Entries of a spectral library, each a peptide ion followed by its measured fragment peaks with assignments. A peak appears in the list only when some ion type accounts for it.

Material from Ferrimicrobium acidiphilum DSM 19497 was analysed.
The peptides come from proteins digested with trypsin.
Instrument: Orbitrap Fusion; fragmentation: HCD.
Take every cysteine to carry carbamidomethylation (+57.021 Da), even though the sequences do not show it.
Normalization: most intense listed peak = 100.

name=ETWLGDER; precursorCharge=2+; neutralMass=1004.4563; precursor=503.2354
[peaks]
102.05 ... 2 <a1>; 159.09 ... 69 <imm W>; 175.12 ... 13 <y1>; 203.10 ... 8 <a2>; 213.09 ... 7 <b2-H2O>; 231.10 ... 6 <b2>; 286.15 ... 3 <y2-H2O>; 288.14 ... 3 <int TW>
304.16 ... 69 <y2>; 379.68 ... 10 <y6-NH3++>; 399.17 ... 19 <b3-H2O>; 417.18 ... 3 <b3>; 476.21 ... 100 <y4>; 589.29 ... 60 <y5>; 775.37 ... 51 <y6>; 876.42 ... 5 <y7>
Estimated confidence: very strong